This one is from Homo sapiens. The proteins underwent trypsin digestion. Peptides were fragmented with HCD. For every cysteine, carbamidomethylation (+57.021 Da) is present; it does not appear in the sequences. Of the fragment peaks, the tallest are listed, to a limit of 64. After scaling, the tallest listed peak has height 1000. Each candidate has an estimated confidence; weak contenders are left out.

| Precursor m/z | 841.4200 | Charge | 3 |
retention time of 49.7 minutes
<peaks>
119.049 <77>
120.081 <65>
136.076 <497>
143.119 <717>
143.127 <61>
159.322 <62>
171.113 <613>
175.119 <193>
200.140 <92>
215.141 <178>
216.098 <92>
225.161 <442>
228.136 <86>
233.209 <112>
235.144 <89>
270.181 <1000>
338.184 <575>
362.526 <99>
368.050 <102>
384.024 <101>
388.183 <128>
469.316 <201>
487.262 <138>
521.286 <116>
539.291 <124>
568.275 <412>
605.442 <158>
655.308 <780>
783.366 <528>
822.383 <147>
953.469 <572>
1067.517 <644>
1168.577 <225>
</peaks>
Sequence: GLVMNYPHITN(+0.98)LTNLGQSTEYR
Match confidence: 0.50
Competing matches: GLVMN(+0.98)YPHITNLTNLGQSTEYR (0.40)
Species: Homo sapiens; Precursor neutral mass: 2521.238 Da
Identified fragments under the best match:
<peaks>
119.049 <77> unassigned
120.081 <65> unassigned
136.076 <497> imm. Y
143.119 <717> a2
143.127 <61> unassigned
159.322 <62> unassigned
171.113 <613> b2
175.119 <193> y1
200.140 <92> NL-CO internal
215.141 <178> IT internal
216.098 <92> TN internal
225.161 <442> unassigned
228.136 <86> NL internal
233.209 <112> unassigned
235.144 <89> unassigned
270.181 <1000> b3
338.184 <575> y2
362.526 <99> unassigned
368.050 <102> unassigned
384.024 <101> unassigned
388.183 <128> unassigned
469.316 <201> unassigned
487.262 <138> unassigned
521.286 <116> unassigned
539.291 <124> unassigned
568.275 <412> y4
605.442 <158> unassigned
655.308 <780> y5
783.366 <528> y6
822.383 <147> y7-H2O
953.469 <572> y8
1067.517 <644> y9
1168.577 <225> y10
</peaks>